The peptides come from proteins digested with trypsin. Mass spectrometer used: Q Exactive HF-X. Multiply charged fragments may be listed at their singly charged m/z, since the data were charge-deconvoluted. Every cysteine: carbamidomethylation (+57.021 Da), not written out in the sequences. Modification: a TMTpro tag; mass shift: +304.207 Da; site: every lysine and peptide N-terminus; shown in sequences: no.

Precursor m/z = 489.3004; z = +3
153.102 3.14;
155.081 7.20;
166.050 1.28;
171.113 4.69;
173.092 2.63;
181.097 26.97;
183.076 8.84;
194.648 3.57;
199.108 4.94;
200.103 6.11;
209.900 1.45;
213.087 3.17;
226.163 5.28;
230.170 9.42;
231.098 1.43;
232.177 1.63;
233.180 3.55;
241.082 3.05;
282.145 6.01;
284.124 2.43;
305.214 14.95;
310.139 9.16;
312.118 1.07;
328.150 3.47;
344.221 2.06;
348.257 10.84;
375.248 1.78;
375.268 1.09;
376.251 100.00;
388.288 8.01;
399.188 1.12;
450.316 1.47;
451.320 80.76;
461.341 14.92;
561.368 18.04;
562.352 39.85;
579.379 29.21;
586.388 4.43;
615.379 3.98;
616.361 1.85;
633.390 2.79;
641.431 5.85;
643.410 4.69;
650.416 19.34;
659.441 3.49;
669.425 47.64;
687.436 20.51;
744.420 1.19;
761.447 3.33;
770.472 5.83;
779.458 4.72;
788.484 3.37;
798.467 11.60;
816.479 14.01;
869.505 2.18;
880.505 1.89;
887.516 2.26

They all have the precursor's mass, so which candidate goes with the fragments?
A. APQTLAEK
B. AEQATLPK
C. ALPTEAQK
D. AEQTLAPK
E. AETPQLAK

Result: C, ALPTEAQK. Looking at matched b and y ions, we get 3 for A, 3 for B, 11 for C, 3 for D and 3 for E.

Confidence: 99%
Peak assignments: 171.113 = internal PT-CO, 181.097 = internal PT-H2O, 199.108 = internal PT, 200.103 = internal AQ, 213.087 = internal TE-H2O, 226.163 = y1 2+, 231.098 = internal TE, 305.214 = intact tag, 310.139 = internal PTE-H2O, 328.150 = internal PTE, 348.257 = a1, 376.251 = b1, 399.188 = internal PTEA, 451.320 = y1, 461.341 = a2, 561.368 = y2-H2O, 562.352 = y2-NH3, 579.379 = y2, 586.388 = b3, 633.390 = y3-NH3, 650.416 = y3, 659.441 = a4, 669.425 = b4-H2O, 687.436 = b4, 761.447 = y4-H2O, 779.458 = y4, 788.484 = a5, 798.467 = b5-H2O, 816.479 = b5, 869.505 = b6-H2O, 880.505 = y5, 887.516 = b6